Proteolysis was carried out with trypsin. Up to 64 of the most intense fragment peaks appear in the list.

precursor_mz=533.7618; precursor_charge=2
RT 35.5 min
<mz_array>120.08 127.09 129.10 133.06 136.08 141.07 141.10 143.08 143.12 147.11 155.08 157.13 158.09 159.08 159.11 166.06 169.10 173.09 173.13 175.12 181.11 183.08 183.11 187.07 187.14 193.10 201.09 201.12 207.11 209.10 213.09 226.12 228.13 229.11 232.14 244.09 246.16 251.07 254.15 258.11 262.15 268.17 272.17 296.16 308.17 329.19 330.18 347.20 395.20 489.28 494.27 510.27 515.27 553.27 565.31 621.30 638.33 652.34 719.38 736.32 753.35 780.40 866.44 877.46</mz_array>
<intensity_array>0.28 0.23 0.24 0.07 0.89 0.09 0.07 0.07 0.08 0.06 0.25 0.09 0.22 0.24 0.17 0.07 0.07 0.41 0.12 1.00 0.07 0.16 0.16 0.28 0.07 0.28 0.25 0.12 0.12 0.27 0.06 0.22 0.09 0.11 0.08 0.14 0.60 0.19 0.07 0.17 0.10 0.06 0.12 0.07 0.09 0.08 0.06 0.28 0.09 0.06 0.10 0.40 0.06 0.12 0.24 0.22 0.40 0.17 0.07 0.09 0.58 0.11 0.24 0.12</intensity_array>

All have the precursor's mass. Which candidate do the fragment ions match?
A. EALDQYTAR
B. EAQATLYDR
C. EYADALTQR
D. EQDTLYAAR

A (EALDQYTAR). Matched b and y fragment ions: 8 for A, 3 for B, 1 for C and 3 for D.

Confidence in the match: 0.99
Peak annotations:
ion	m/z
y1+	175.12
Y immonium	136.08
y2+	246.16
y6+	753.35
a2+	173.09
y5+	638.33
y4+	510.27
y3+	347.20
b2+	201.09
y7+	866.44
y1-NH3+	158.09
y5-NH3+	621.30
b2-H2O+	183.08
DQ internal	244.09
y6-NH3+	736.32
y3-H2O+	329.19
b3-H2O+	296.16
y3-NH3+	330.18